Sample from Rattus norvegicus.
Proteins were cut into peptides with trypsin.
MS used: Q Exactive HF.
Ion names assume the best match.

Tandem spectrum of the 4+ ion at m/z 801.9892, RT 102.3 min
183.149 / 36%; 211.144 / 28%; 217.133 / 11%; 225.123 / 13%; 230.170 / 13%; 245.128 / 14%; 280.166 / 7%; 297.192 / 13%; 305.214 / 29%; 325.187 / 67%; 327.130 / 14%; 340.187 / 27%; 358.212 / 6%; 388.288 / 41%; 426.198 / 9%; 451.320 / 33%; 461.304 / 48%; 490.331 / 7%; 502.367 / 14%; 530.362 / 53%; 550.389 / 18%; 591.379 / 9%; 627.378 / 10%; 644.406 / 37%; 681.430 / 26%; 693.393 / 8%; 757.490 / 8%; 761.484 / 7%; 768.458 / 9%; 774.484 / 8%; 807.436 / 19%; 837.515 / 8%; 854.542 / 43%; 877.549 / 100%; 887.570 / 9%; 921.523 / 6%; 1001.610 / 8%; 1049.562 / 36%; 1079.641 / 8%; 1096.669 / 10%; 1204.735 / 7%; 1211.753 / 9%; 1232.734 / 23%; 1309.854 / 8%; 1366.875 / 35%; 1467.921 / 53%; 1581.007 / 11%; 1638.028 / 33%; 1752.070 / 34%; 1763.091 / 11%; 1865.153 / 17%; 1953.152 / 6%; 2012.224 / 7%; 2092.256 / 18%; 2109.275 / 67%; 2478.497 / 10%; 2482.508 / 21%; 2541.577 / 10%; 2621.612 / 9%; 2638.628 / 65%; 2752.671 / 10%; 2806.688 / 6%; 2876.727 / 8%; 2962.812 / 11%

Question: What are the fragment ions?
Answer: 451.320: y1; 550.389: y2; 681.430: y3; 877.549: y5; 1309.854: y6; 1366.875: y7; 1467.921: y8; 1581.007: y9; 1638.028: y10; 1752.070: y11; 1865.153: y12; 2012.224: y13; 2109.275: y14; 2541.577: y15; 2638.628: y16; 2752.671: y17; 2962.812: y19; 340.187: b3; 1096.669: b7; 2092.256: y14-NH3; 2621.612: y16-NH3; 225.123: b2-H2O; 1079.641: b7-NH3; 183.149: int(LP-CO); 211.144: int(LP); 217.133: int(PF-CO); 245.128: int(PF); 325.187: int(PLN); 358.212: int(PFL); 490.331: int(GK(+304.21)); 502.367: int(PK(+304.21)-CO); 530.362: int(PK(+304.21)); 591.379: int(TGK(+304.21)); 644.406: int(NPK(+304.21)); 757.490: int(LNPK(+304.21)); 774.484: int(PK(+304.21)PF); 854.542: int(PLNPK(+304.21)); 887.570: int(PK(+304.21)PFL); 1001.610: int(PK(+304.21)PFLN); 305.214: tag ion

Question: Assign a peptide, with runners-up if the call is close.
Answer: (+42.01)-SLPLNPK(+304.21)PFLNGLTGK(+304.21)PVMVK(+304.21)
Confidence in the match: 99%

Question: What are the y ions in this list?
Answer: y1, y2, y3, y5, y6, y7, y8, y9, y10, y11, y12, y13, y14, y15, y16, y17 and y19.

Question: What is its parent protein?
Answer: Small nuclear ribonucleoprotein F (Snrpf, A6IFZ1), residues 2 to 22.

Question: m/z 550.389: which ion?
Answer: That peak, m/z 550.389, is y2: the last 2 residues (VK), charge 1+.

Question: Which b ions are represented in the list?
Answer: b3 and b7.